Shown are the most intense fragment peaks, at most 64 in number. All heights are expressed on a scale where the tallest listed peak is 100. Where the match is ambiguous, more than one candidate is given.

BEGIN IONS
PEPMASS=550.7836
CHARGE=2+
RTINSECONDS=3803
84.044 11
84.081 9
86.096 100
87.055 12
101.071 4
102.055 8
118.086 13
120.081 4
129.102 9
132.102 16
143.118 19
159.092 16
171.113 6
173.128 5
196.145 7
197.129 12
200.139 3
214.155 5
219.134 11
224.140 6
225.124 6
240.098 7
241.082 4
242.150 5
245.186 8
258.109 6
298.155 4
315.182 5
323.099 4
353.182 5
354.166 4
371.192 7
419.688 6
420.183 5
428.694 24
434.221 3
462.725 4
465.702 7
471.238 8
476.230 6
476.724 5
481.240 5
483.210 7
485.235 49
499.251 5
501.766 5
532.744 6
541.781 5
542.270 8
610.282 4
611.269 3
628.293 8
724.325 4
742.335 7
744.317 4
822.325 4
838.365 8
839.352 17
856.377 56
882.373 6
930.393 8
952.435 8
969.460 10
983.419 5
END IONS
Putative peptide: QLEQENNLL
Confidence in the match: 0.99
Calculated monoisotopic mass: 1099.5510 Da | Error: +1.5 ppm | Share of listed intensity explained: 55% | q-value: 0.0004 | Source protein: TSC22 domain family protein 1 (TSC22D1, Q15714) | Location: 1019-1027 | Species: Homo sapiens | Order not shown by the fragments: Q1-L2
Peak assignments: y1 at 132.102, y2 at 245.186, b2 at 242.150, b3 at 371.192, b4 at 499.251, b5 at 628.293, b6 at 742.335, b7 at 856.377, b8 at 969.460, b2-H2O at 224.140, b2-NH3 at 225.124, b3-H2O at 353.182, b3-NH3 at 354.166, b4-H2O at 481.240, b5-H2O at 610.282, b5-NH3 at 611.269, b6-H2O at 724.325, b7-H2O at 838.365, b7-NH3 at 839.352, b8-NH3 at 952.435, a1 at 101.071, a2 at 214.155, prec-H2O(2+) at 541.781, prec-NH3(2+) at 542.270, int(EQ-H2O) at 240.098, int(EQ) at 258.109, immonium E-H2O at 84.044, immonium L/I at 86.096, immonium N at 87.055, immonium E at 102.055

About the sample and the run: Source organism: Homo sapiens. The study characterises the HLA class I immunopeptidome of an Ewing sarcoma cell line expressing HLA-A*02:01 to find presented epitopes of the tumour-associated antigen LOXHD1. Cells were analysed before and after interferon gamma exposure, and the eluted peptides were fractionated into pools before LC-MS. The peptides under study were measured in the absence of a protease digestion step. How were the spectra acquired? On Orbitrap Fusion, using HCD.